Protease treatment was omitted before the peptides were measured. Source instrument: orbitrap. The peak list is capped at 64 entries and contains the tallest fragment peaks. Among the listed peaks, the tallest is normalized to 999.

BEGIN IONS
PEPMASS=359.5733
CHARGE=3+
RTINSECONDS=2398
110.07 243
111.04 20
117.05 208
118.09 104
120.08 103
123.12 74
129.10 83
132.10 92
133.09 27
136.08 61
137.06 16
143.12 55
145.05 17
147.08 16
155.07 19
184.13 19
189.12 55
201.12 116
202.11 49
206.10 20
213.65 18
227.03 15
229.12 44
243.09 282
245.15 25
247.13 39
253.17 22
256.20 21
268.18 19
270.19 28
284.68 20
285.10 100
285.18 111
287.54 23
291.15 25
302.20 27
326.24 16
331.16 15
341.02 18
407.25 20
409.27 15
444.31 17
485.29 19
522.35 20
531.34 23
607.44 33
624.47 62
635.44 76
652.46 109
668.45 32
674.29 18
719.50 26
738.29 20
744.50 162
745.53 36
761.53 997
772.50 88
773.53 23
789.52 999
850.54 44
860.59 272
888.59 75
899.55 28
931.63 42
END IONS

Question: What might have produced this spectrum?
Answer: IRRLLHVAV
Conf.: very high

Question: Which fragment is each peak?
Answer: 789.52 b6+; 761.53 a6+; 860.59 a7+; 110.07 immonium H; 652.46 b5+; 118.09 y1+; 772.50 b6-NH3+; 635.44 b5-NH3+; 888.59 b7+; 624.47 a5+; 189.12 y2+; 270.19 b2+; 253.17 b2-NH3+; 522.35 b4-NH3+; 213.65 b3++; 409.27 b3-NH3+